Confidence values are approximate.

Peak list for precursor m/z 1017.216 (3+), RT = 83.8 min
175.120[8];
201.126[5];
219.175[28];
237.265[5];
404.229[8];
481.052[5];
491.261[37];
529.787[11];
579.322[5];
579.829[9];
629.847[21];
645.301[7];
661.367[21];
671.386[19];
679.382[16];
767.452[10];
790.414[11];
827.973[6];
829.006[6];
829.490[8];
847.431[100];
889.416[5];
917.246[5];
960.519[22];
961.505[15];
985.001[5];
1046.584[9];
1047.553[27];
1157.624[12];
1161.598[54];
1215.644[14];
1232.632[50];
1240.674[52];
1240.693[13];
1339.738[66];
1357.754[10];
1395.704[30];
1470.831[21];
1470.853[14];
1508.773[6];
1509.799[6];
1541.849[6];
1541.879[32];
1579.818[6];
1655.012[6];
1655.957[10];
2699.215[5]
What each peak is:
175.120	y1 +R
404.229	y4 +GTA
491.261	y5 +S
661.367	y7 +AV
790.414	y8 +E
847.431	y9 +G
960.519	y10 +I
1047.553	y11 +S
1161.598	y12 +N
1232.632	y13 +A
1395.704	y14 +Y
1508.773	y15 +L
1579.818	y16 +A
767.452	b7
529.787	b9^2+ +YQ
1157.624	b10 +V
579.322	b10^2+
629.847	b11^2+ +T
1357.754	b12 +V
679.382	b12^2+
1470.831	b13 +I
1541.879	b14 +A
1240.674	b11-18
1339.738	b12-18
201.126	internal VT
Peptide candidates:
  GLRPLTEYQVTVIALYANSIGEAVSGTAR - 0.99
Mods: none | Formula: C135H221N37O43 | Share of listed intensity explained: 76% | Cleavages seen: 18 of 28

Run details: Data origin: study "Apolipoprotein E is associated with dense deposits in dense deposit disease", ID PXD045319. Sampled organism(s): Homo sapiens. Experimental condition: material: laser-microdissected glomeruli (FFPE kidney biopsy); clinical group: dense deposit disease. enzyme=trypsin.